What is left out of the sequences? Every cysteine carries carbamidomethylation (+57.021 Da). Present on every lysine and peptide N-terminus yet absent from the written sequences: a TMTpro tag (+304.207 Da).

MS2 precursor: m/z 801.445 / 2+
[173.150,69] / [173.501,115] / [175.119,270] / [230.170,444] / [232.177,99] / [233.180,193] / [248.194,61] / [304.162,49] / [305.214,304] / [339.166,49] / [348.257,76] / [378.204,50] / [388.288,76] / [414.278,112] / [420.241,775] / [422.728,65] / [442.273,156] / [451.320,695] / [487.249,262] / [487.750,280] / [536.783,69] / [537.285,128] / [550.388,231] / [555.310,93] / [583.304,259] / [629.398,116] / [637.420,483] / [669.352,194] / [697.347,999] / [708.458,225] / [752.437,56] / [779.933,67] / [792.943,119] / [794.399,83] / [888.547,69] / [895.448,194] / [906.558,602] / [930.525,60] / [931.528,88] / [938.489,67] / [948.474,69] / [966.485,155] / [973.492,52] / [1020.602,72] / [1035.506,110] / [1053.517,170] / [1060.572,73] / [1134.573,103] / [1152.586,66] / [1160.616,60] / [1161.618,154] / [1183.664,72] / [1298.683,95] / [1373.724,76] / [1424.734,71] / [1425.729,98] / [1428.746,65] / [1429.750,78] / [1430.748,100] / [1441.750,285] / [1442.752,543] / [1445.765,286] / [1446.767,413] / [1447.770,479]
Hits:
1) HTETAEVLLER, high
PTMs: only the fixed ones
Theoretical neutral mass: 1600.8745 Da
Explained intensity: 15%
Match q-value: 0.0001
Order not shown by the fragments: T2-E3, T4-A5
Ion assignments:
cleaved tag	305.214
b6^2+i	487.750
y1	175.119
b6^2	487.249
b1	442.273
y5	629.398
a1	414.278
b7^2	536.783
b5^2	422.728
y10	1160.616
y8	930.525
b6	973.492
y2	304.162
Apparently also in the isolation window: DYNPTASVK [z=2] - y1 451.320, y2 550.388, b2 583.304, y3 637.420, b3 697.347, y4 708.458, b4 794.399, b5 895.448, y6 906.558, b6 966.485, y7 1020.602, b7 1053.517, b8 1152.586, y8 1183.664

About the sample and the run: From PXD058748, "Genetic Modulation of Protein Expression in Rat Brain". Origin (species): Rattus norvegicus. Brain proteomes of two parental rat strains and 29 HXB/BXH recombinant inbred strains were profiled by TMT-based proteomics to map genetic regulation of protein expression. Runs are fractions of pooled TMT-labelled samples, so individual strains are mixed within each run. Experimental condition: material: whole brain. Digestion of the proteins employed trypsin. MS instrument: Orbitrap Fusion | fragmentation: HCD.